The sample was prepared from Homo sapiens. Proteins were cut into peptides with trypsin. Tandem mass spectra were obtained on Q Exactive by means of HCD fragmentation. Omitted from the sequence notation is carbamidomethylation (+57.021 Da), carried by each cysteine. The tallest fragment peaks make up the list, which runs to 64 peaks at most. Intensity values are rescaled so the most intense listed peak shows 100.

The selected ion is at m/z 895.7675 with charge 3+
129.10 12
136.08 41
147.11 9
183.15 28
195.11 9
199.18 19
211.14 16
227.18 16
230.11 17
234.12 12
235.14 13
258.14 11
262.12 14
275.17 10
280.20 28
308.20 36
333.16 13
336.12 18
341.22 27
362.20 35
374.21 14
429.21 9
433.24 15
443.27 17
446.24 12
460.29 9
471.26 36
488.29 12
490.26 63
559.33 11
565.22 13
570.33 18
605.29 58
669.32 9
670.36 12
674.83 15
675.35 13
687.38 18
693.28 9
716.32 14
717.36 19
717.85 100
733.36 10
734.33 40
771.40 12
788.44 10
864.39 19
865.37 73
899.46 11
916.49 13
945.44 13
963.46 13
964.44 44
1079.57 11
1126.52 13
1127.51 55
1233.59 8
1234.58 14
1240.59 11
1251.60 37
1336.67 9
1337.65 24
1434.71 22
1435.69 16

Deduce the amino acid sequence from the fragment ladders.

Charge 3+ and m/z 895.7675 put the neutral mass of the precursor at 2684.281 Da.

y ladder from the C-terminus, baseline water + proton = 19.018:
y1 147.11: +128.09 = K
y2 275.17: +128.06 = Q
y3 362.20: +87.03 = S
y4 433.24: +71.04 = A
y5 490.26: +57.02 = G
y6 605.29: +115.03 = perhaps D
y7 734.33: +129.04 = E
y8 865.37: +131.04 = M
y9 964.44: +99.07 = V
y10 1127.51: +163.07 = Y
y11 1240.59: +113.08 = L/I
y12 1337.65: +97.06 = P
y13 1434.71: +97.06 = P
From the last y ion up to MH+: 1250.58 = a stretch of undetermined residues

b series from the N-terminal end, starting value H+ (1.007):
b2 227.18: +226.17 = perhaps L/I + L/I
b3 341.22: +114.04 = N
b4 488.29: +147.07 = F
b5 559.33: +71.04 = A
b6 687.38: +128.05 = Q
b7 788.44: +101.06 = T
b8 916.49: +128.05 = Q
b? 1251.60: +335.11 = a stretch of undetermined residues

Together the steps give [gap 226.17]NFAQTQ[gap 335.11]PPLYVME[gap 115.03]GASQK, with each open stretch written as its mass. Leu and Ile weigh the same, so both are written L.

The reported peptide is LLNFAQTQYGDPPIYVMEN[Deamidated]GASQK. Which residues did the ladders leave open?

226.17: LL, 226.168 by calculation
335.11: YGD, 335.112 by calculation
115.03: N[Deamidated], 115.027 by calculation
Whole peptide: calculated 2684.279 Da, measured 2684.281.

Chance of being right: 0.99
Explained peaks: y1-H2O at 129.10 | immonium Y at 136.08 | y1 at 147.11 | internal PI-CO at 183.15 | internal PP at 195.11 | a2 at 199.18 | internal PI at 211.14 | b2 at 227.18 | internal QT at 230.11 | internal NF-CO at 234.12 | y2-NH3 at 258.14 | internal NF at 262.12 | y2 at 275.17 | internal PPI at 308.20 | internal NFA at 333.16 | internal YGD at 336.12 | b3 at 341.22 | y3 at 362.20 | internal PIY at 374.21 | internal AQTQ at 429.21 | y4 at 433.24 | internal LNFA at 446.24 | a4 at 460.29 | b4-NH3 at 471.26 | b4 at 488.29 | y5 at 490.26 | b5 at 559.33 | internal PPIYV at 570.33 | y6 at 605.29 | y12(2+) at 669.32 | b6-NH3 at 670.36 | b6 at 687.38 | y7-H2O at 716.32 | y13(2+) at 717.85 | internal PIYVME at 733.36 | y7 at 734.33 | b7-NH3 at 771.40 | b7 at 788.44 | y8 at 865.37 | b8-NH3 at 899.46 | b8 at 916.49 | y9 at 964.44 | y10 at 1127.51 | b11-H2O at 1233.59 | b11-NH3 at 1234.58 | y11 at 1240.59 | b11 at 1251.60 | y12 at 1337.65 | y13 at 1434.71